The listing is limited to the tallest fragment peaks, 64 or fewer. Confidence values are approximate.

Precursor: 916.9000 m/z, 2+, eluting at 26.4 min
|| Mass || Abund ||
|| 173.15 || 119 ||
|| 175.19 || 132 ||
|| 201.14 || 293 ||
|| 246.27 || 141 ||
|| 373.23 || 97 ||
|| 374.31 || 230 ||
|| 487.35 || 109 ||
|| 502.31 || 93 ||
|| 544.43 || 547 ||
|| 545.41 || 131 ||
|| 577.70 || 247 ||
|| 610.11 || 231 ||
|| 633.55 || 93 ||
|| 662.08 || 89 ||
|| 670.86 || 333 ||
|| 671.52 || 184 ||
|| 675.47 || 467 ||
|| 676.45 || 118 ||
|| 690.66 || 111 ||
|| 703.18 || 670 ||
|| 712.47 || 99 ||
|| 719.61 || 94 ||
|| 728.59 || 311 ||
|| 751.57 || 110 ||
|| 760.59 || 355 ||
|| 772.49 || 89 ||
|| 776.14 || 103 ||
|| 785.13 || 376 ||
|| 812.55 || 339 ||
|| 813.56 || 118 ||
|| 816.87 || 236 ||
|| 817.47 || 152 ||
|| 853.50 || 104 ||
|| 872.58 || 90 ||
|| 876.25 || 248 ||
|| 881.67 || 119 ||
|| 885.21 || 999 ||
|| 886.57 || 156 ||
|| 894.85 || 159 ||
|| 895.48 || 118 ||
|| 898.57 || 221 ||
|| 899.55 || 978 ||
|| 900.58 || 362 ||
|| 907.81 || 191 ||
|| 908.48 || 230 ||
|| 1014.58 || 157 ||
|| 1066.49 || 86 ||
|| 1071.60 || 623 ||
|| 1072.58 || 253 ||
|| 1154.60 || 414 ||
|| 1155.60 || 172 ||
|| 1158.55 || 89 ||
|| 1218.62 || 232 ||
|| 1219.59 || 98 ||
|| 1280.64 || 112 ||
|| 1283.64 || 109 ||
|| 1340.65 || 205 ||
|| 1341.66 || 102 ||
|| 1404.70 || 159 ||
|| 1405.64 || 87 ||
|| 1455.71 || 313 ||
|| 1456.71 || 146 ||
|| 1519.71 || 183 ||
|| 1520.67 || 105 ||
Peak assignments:
* 173.15 = a2
* 175.19 = y1
* 201.14 = b2
* 246.27 = y2
* 374.31 = y3
* 487.35 = y4
* 544.43 = y5
* 545.41 = y5+i
* 610.11 = y11^2
* 675.47 = y6
* 676.45 = y6+i
* 703.18 = y13^2
* 751.57 = y14-H2O^2
* 760.59 = y14^2
* 812.55 = y7
* 813.56 = y7+i
* 816.87 = y15^2
* 872.58 = y16-H2O^2
* 881.67 = y16^2
* 899.55 = y8
* 900.58 = y8+i
* 907.81 = p-H2O^2
* 1014.58 = y9
* 1071.60 = y10
* 1072.58 = y10+i
* 1158.55 = b11
* 1218.62 = y11
* 1219.59 = y11+i
* 1404.70 = y13
* 1405.64 = y13+i
* 1519.71 = y14
* 1520.67 = y14+i
Ranking:
1) AEIDGEM(ox)GDSHMGLQAR, 99%
Chemical formula: C72H117N23O29S2
Calculated monoisotopic mass: 1831.7829 Da
Precursor error: +1.4 ppm
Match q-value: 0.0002
Observed mass: 1831.785 Da
Residues the ladder does not order: G5-E6

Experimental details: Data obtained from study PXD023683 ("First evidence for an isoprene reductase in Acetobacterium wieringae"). Recorded for this sample: organism: enrichment culture (Acetobacterium wieringae and Comamonas sp.); material: cells; medium: H2/bicarbonate minimal medium; treatment: no isoprene; time: 10 days. Digestion of the proteins employed trypsin. Precursors were fragmented using HCD; instrument: Orbitrap Fusion Lumos. Fragment tolerance: 0.5 m/z.